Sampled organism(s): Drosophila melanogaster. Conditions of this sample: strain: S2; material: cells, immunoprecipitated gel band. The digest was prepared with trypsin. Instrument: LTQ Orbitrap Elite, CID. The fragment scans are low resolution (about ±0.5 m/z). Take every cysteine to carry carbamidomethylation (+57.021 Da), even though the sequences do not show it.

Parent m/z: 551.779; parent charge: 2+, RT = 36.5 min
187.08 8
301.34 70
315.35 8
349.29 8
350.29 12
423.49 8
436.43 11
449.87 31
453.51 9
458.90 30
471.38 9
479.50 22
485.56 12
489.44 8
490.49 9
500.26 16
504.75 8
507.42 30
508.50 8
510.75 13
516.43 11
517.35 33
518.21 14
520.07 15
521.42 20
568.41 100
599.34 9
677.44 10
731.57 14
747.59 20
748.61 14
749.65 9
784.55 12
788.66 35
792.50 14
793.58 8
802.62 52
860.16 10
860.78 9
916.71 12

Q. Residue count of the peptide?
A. Length: 11 residues.

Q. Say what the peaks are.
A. 568.41: y6; 301.34: y3; 802.62: b8; 788.66: y8; 517.35: b5-H2O; 458.90: y9++; 518.21: b5-H2O 13C; 731.57: y7; 784.55: b8-H2O; 916.71: y9; 471.38: y5; 187.08: b2; 315.35: b3

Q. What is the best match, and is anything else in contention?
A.
1) GEQGYPGLPGK, probability 99%

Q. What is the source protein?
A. Viking, isoform A (vkg, Q9VMV5), residues 1371 to 1381.

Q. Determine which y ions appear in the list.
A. y3, y5, y6, y7, y8 and y9.

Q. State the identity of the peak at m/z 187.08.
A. m/z 187.08, ion b2, the first 2 residues (GE), charge 1+.